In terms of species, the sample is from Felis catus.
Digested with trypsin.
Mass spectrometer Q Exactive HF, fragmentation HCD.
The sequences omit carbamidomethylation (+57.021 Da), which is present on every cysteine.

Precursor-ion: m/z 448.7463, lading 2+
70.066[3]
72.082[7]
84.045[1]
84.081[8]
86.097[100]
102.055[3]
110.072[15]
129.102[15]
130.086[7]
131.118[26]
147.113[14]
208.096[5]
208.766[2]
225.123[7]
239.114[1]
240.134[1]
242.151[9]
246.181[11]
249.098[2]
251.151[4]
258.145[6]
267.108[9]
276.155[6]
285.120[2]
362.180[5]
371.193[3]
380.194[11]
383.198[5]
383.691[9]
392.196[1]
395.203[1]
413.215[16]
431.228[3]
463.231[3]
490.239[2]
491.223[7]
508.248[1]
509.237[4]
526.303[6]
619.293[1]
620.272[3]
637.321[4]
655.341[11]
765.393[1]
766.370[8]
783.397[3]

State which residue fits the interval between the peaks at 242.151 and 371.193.
The gap equals 129.042 and corresponds to glutamate (E), which has a residue mass of 129.043.

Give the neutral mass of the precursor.
It comes to 895.478 Da, via (m/z − 1.00728) × 2.

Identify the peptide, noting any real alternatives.
LQELHEK
Estimated probability: 99%

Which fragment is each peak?
84.05 is E-H2O immonium, 84.08 is K-NH3 immonium, 86.10 is L/I immonium, 102.06 is E immonium, 110.07 is H immonium, 129.10 is y1-H2O+, 130.09 is y1-NH3+, 147.11 is y1+, 225.12 is b2-NH3+, 239.11 is int. HE-CO, 242.15 is b2+, 249.10 is int. HE-H2O, 251.15 is int. LH, 258.15 is y2-H2O+, 267.11 is int. HE, 276.16 is y2+, 362.18 is int. ELH-H2O, 371.19 is b3+, 380.19 is int. ELH, 383.20 is y6-H2O++, 383.69 is y6-NH3++, 395.20 is y3-H2O+, 413.22 is y3+, 508.25 is int. QELH, 509.24 is int. ELHE, 526.30 is y4+, 637.32 is y5-H2O+, 655.34 is y5+, 765.39 is y6-H2O+, 766.37 is y6-NH3+, 783.40 is y6+

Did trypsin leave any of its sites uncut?
No, none.

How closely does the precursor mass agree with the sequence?
The theoretical m/z is 448.7454, which gives an error of +1.9 ppm.

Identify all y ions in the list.
y1, y2, y3, y4, y5 and y6.

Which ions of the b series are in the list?
b2 and b3.